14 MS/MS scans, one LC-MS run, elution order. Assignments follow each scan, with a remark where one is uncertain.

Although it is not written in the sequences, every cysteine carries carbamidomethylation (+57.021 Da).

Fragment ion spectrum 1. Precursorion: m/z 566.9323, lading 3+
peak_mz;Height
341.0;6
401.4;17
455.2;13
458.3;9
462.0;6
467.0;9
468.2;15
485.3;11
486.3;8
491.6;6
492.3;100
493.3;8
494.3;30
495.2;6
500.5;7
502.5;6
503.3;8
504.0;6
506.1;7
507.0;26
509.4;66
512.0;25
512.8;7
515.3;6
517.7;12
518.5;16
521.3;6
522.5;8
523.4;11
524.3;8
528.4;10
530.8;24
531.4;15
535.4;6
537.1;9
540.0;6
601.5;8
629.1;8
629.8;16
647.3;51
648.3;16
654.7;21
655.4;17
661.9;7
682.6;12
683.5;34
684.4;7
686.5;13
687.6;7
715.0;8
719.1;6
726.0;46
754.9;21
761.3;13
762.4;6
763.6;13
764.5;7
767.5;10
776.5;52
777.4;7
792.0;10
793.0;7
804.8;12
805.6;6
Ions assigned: none made
Peptide candidates: unidentified

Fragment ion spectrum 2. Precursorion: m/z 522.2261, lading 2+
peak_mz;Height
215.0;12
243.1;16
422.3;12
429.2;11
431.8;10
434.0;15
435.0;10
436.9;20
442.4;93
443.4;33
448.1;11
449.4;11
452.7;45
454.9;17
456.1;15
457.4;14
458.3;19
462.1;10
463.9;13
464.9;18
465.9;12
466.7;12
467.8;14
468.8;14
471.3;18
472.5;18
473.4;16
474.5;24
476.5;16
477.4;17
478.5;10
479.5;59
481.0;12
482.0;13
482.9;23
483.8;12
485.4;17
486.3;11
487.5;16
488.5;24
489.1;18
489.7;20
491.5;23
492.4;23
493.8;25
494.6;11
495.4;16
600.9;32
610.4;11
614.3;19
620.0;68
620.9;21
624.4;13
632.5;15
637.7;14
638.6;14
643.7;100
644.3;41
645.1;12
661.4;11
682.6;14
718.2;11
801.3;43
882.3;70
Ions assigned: none made
Peptide candidates: none found

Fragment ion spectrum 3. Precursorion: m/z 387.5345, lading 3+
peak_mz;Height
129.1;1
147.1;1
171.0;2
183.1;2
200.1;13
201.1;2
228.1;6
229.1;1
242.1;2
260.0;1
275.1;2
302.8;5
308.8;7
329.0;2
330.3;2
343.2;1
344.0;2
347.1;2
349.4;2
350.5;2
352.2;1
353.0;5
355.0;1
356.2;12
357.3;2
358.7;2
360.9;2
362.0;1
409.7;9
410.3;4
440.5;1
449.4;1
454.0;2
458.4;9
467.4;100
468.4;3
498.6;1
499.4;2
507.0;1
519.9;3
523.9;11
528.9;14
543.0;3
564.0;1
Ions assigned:
m/z 200.1: a2
m/z 228.1: b2
m/z 308.8: y5++
m/z 330.3: b6++
m/z 409.7: y7++
m/z 458.4: y8-H2O++
m/z 467.4: y8++
m/z 523.9: y9++
Peptide candidates:
  NLDSDNNIKK - 85%
Error: -1.4 ppm

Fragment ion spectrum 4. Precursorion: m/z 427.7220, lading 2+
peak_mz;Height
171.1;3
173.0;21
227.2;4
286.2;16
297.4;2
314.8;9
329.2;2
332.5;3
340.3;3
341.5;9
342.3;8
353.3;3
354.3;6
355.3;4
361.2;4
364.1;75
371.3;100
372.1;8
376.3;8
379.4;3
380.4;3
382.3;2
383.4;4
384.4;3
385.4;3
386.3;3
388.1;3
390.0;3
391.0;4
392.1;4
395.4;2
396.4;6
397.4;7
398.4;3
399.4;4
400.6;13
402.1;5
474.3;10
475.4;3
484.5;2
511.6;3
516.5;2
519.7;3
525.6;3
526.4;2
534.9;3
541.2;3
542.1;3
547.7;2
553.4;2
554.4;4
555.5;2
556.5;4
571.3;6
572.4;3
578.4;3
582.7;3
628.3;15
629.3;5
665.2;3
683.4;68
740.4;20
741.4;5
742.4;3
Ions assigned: none made
Peptide candidates: unidentified

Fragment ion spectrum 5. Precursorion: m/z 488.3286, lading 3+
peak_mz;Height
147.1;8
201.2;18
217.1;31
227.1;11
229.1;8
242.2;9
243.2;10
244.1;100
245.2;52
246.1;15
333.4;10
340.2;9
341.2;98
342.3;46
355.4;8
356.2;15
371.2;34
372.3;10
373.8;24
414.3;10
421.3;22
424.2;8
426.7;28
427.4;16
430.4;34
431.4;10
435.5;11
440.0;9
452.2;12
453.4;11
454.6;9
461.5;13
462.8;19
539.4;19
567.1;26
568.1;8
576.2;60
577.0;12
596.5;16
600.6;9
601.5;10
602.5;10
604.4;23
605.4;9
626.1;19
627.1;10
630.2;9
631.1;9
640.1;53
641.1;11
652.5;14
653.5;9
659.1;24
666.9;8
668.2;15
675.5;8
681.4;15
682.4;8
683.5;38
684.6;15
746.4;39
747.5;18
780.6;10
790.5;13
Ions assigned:
m/z 147.1: y1
m/z 244.1: y4++
m/z 430.4: b8-H2O++
m/z 462.8: y8++
m/z 539.4: b5
m/z 576.2: y10++
m/z 640.1: y11++
m/z 652.5: b6
m/z 659.1: b12++
m/z 683.5: y6
m/z 684.6: y6 isotope
m/z 780.6: b7
Peptide candidates:
  AIKPELKPVIVKK - 95%
Error: -0.5 ppm

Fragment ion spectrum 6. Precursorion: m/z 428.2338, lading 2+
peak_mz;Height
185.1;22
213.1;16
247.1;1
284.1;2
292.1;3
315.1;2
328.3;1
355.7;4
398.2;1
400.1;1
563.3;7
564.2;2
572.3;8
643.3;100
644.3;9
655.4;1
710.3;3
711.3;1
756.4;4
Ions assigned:
m/z 185.1: a2
m/z 213.1: b2
m/z 284.1: b3
m/z 572.3: y4
m/z 643.3: y5
m/z 644.3: y5 isotope
m/z 756.4: y6
Peptide candidates:
  VIAFYDK - 75%

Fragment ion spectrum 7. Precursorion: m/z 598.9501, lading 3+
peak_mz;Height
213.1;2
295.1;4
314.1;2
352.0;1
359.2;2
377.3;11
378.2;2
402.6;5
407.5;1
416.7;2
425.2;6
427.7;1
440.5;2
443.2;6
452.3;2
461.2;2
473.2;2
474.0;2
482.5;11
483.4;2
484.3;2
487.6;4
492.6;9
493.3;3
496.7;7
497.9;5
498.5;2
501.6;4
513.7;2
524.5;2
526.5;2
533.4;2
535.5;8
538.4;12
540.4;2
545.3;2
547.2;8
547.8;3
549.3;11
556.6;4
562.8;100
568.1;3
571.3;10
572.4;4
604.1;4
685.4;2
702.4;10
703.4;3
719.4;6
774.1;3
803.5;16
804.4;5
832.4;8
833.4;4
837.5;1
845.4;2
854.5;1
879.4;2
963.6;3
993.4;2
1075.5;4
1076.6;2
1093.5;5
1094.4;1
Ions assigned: none made
Peptide candidates: no confident match

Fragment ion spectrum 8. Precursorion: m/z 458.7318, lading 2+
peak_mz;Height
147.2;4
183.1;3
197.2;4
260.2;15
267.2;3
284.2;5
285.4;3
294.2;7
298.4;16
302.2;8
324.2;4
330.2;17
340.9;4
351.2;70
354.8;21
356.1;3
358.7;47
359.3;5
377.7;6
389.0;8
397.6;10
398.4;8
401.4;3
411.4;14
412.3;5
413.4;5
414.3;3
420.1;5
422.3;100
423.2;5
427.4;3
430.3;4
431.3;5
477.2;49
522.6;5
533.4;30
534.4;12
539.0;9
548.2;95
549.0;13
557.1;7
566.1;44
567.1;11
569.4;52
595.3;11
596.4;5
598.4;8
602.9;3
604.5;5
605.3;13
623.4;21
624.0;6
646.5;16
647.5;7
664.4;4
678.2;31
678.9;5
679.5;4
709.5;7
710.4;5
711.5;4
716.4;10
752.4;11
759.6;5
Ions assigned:
m/z 147.2: y1
m/z 183.1: b2-H2O
m/z 294.2: y2
m/z 330.2: b3-H2O
m/z 351.2: y3
m/z 358.7: y6++
m/z 422.3: y4
m/z 423.2: y4 isotope
m/z 477.2: b4-H2O
m/z 569.4: y5
m/z 595.3: a6
m/z 605.3: b6-H2O
m/z 623.4: b6
m/z 716.4: y6
m/z 752.4: b7-H2O
Peptide candidates:
  EAFFAGFK - 95%
Error: -0.0 ppm

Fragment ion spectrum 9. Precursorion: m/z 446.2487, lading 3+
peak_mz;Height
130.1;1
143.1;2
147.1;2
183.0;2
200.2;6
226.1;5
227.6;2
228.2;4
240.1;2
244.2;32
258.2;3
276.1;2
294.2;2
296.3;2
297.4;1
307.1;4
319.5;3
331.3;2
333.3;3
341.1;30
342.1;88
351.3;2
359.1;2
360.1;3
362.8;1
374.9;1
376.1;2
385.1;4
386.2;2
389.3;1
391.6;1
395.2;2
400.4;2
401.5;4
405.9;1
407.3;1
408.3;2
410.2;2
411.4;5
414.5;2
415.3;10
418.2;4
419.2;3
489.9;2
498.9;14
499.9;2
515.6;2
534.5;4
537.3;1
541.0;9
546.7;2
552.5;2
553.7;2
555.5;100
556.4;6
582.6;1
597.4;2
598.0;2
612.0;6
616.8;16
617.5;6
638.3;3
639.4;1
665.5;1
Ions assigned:
m/z 147.1: y1
m/z 200.2: a2
m/z 228.2: b2
m/z 341.1: b3
m/z 498.9: y8++
m/z 555.5: y9++
m/z 612.0: y10++
m/z 638.3: y5
m/z 639.4: y5 isotope
Peptide candidates:
  NLINMLTDFKK - 85%
Error: +1.7 ppm

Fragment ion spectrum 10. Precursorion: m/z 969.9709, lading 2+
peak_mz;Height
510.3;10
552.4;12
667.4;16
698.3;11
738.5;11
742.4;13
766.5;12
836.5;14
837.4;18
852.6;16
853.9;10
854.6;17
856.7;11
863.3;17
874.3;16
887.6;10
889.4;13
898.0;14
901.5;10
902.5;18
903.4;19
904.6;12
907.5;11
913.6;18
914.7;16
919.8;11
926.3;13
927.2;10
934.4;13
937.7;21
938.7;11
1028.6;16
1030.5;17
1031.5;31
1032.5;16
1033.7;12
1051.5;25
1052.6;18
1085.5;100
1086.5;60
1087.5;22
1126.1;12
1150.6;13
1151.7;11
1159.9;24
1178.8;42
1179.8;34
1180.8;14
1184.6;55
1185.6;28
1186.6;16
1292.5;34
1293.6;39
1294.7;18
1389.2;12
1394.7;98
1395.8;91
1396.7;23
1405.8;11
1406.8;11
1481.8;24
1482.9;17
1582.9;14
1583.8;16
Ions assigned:
m/z 552.4: y4
m/z 667.4: y5
m/z 738.5: b7-NH3
m/z 766.5: y6
m/z 836.5: b8-H2O
m/z 837.4: b8-NH3
m/z 854.6: b8
m/z 856.7: y15++
m/z 913.6: y7
m/z 1028.6: y8
m/z 1085.5: y9
m/z 1086.5: y9 isotope
m/z 1184.6: y10
m/z 1185.6: y10 isotope
m/z 1394.7: y12
m/z 1395.8: y12 isotope
m/z 1481.8: y13
m/z 1482.9: y13 isotope
m/z 1582.9: y14
m/z 1583.8: y14 isotope
Peptide candidates:
  LNETSPIVGDFVDFEEK - 99%
Error: +0.7 ppm

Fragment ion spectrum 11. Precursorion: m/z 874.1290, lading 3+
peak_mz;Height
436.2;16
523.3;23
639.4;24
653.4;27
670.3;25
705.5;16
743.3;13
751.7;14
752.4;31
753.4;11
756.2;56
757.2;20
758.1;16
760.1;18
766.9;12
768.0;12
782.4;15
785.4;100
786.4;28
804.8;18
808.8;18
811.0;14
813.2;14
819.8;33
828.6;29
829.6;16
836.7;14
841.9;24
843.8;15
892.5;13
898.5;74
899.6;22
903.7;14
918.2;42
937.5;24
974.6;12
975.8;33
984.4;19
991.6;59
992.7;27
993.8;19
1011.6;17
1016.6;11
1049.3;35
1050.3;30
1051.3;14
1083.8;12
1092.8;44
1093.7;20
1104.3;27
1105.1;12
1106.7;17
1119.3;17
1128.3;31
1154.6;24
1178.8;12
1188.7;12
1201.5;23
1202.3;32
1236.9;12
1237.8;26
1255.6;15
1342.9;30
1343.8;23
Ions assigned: none made
Peptide candidates: none found

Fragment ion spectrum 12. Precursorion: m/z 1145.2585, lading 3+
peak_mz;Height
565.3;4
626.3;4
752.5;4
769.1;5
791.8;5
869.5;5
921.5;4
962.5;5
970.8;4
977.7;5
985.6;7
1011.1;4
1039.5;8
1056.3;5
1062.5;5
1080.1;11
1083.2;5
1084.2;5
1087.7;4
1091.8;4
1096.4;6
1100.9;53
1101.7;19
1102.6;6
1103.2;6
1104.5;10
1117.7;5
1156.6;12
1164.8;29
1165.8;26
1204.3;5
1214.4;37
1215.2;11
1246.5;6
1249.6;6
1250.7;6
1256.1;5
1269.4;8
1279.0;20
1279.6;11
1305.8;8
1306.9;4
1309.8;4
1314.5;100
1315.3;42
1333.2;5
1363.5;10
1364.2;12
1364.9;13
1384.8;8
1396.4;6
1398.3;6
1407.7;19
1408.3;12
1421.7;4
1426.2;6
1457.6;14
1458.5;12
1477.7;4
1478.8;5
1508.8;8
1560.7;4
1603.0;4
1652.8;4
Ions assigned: none made
Peptide candidates: none found

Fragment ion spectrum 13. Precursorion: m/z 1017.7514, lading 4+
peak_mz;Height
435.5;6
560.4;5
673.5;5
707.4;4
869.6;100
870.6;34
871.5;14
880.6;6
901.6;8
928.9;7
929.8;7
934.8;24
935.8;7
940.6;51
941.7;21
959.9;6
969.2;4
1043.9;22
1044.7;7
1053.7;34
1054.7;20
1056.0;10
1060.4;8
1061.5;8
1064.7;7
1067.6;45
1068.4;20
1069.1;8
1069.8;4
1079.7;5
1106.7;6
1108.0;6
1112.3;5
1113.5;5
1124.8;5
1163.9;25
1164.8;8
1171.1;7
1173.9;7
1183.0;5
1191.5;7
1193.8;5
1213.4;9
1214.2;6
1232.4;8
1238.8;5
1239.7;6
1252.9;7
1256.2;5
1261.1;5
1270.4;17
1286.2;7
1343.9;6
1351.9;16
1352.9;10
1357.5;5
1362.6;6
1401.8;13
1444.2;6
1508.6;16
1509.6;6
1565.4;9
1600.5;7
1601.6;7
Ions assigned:
m/z 435.5: y8++
m/z 560.4: y5
m/z 869.6: y8
m/z 870.6: y8 isotope
m/z 940.6: y9
m/z 941.7: y9 isotope
m/z 1053.7: y10
m/z 1054.7: y10 isotope
m/z 1060.4: b18-NH3++
m/z 1079.7: b9
m/z 1106.7: y11-H2O
m/z 1112.3: b19++
m/z 1124.8: y11
m/z 1238.8: y12
m/z 1508.6: b27++
m/z 1600.5: b29++
Peptide candidates:
  TIVYNVNCDTITEDDRILSSASCTTNALAPLVNALDK - 90%
Error: -1.5 ppm

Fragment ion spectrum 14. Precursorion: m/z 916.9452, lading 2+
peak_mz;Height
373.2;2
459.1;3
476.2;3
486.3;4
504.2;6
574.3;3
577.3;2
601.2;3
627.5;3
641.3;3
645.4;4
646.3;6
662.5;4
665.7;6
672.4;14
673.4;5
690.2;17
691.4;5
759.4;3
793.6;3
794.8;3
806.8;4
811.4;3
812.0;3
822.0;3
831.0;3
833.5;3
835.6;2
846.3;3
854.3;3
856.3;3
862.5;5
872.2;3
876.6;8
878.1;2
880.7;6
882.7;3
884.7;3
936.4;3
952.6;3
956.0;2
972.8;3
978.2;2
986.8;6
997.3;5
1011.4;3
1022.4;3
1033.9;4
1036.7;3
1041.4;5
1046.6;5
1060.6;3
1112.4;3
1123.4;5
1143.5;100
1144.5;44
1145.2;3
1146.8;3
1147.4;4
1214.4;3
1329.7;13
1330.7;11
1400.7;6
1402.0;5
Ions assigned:
m/z 486.3: b5-H2O
m/z 662.5: a6
m/z 672.4: b6-H2O
m/z 690.2: b6
m/z 691.4: b6 isotope
m/z 831.0: y13++
m/z 1046.6: y8
m/z 1143.5: y9
m/z 1144.5: y9 isotope
m/z 1329.7: y10
m/z 1330.7: y10 isotope
m/z 1400.7: y11
Peptide candidates:
  TALFAWPEPFSFYEK - 90%
Error: -3.4 ppm

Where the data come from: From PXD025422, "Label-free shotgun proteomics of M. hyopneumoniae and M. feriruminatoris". Species listed for the study: Mesomycoplasma hyopneumoniae 232 and Mycoplasma feriruminatoris. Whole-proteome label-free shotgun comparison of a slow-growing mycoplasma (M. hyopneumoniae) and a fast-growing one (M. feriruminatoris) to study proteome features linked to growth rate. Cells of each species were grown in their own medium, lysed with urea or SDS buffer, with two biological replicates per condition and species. Washed cell pellets lysed in urea or SDS (FASP) buffer, reduced, alkylated, digested with Lys-C then trypsin, C18 desalted; nanoLC C18 120 min gradient on LTQ-Orbitrap Velos Pro, positive DDA top-20 CID. Sample conditions: strain: 232; material: cells; medium: Hayflick medium without glucose with 0.5% sodium pyruvate; time: 48 h growth. Protease: trypsin. Fragment spectra were generated by CID and measured on LTQ Orbitrap Velos. Fragments were measured at unit resolution, so match them within 0.5 m/z.